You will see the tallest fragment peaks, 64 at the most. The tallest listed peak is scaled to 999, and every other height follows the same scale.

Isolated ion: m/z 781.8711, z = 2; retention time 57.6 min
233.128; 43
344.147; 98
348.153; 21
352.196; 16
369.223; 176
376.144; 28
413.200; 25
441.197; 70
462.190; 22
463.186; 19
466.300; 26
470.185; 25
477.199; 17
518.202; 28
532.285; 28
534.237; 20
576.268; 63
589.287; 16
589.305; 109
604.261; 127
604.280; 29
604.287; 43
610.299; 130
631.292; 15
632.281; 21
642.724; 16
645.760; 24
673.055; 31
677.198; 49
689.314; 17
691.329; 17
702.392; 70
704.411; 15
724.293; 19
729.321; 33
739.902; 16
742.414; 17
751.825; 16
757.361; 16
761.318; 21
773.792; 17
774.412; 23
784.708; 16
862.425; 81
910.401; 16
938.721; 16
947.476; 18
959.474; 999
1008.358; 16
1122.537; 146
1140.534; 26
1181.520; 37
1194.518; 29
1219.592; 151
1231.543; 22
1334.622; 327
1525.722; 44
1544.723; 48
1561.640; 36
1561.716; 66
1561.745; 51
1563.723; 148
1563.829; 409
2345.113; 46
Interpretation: VEDPYPC[Carbamidomethyl]LGYPPR
Estimated probability: 0.99
Formula: C71H103N17O21S | Mass error: +2.6 ppm | Matched intensity: 62% | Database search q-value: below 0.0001 | Measured neutral mass: 1561.728 Da | Order not shown by the fragments: V1-E2, P11-R13
Peak annotations:
233.128; 43 = ?
344.147; 98 = b3+
348.153; 21 = ?
352.196; 16 = y3-NH3+
369.223; 176 = y3+
376.144; 28 = ?
413.200; 25 = a4+
441.197; 70 = b4+
462.190; 22 = ?
463.186; 19 = ?
466.300; 26 = ?
470.185; 25 = ?
477.199; 17 = ?
518.202; 28 = int. PYPC[Carbamidomethyl]
532.285; 28 = y4+
534.237; 20 = int. YPC[Carbamidomethyl]L
576.268; 63 = a5+
589.287; 16 = ?
589.305; 109 = y5+
604.261; 127 = b5+
604.280; 29 = ?
604.287; 43 = ?
610.299; 130 = y10++
631.292; 15 = int. PYPC[Carbamidomethyl]L
632.281; 21 = ?
642.724; 16 = ?
645.760; 24 = ?
673.055; 31 = ?
677.198; 49 = ?
689.314; 17 = ?
691.329; 17 = ?
702.392; 70 = y6+
704.411; 15 = ?
724.293; 19 = ?
729.321; 33 = ?
739.902; 16 = ?
742.414; 17 = ?
751.825; 16 = ?
757.361; 16 = ?
761.318; 21 = ?
773.792; 17 = ?
774.412; 23 = ?
784.708; 16 = ?
862.425; 81 = y7+
910.401; 16 = ?
938.721; 16 = ?
947.476; 18 = ?
959.474; 999 = y8+
1008.358; 16 = ?
1122.537; 146 = y9+
1140.534; 26 = ?
1181.520; 37 = ?
1194.518; 29 = b10+
1219.592; 151 = y10+
1231.543; 22 = ?
1334.622; 327 = y11+
1525.722; 44 = ?
1544.723; 48 = ?
1561.640; 36 = ?
1561.716; 66 = ?
1561.745; 51 = ?
1563.723; 148 = ?
1563.829; 409 = ?
2345.113; 46 = ?

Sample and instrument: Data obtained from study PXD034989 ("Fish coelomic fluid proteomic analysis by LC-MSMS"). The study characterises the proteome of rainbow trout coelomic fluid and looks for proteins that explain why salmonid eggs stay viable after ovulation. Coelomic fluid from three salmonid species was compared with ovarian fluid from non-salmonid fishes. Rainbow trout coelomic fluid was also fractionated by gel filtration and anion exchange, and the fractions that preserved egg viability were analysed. The proteins underwent trypsin digestion. Spectra from timsTOF Pro.